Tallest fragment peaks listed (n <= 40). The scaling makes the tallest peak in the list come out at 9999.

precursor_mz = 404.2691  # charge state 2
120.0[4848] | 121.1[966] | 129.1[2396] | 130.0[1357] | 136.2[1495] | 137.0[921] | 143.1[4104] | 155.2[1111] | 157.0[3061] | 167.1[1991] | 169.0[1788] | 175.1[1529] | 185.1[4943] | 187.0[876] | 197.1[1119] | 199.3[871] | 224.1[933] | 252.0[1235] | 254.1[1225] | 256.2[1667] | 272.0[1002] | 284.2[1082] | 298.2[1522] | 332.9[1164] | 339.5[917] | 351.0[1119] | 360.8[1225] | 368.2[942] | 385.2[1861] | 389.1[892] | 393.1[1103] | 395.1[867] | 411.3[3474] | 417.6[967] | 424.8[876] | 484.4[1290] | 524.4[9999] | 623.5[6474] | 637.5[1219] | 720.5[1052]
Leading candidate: SPVILLR[Label:13C(6)15N(4)]
P(correct): 99%
Modifications: a heavy SILAC label on R7
Mass error: -2.1 ppm
Cleavages seen: 5 of 6
Protein: Fanconi anemia group I protein (FANCI, Q9NVI1)
Position in protein: 1041-1047
Measured neutral mass: 806.524 Da
Ion assignments:
298.2: y(2)
411.3: y(3)
524.4: y(4)
623.5: y(5)
720.5: y(6)
360.8: y(6)^2
284.2: b(3)
157.0: a(2)
256.2: a(3)
167.1: b(2)-H2O or y(1)-H2O
185.1: y(1) or b(2)

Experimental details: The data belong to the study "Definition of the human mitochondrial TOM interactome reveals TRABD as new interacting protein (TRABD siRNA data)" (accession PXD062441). This sample is of Homo sapiens origin. Sample conditions: strain: HEK293 Flp-In T-REx; material: whole cell lysate; medium: SILAC DMEM high glucose with 10% dialyzed FBS; time: 72 h after siRNA transfection; silac mix: TRABD siRNA versus non-targeting siRNA. The proteins were cleaved with trypsin. The fragmentation method was HCD, and the measurements were made on Orbitrap Ascend. Fragment tolerance: 0.5 m/z.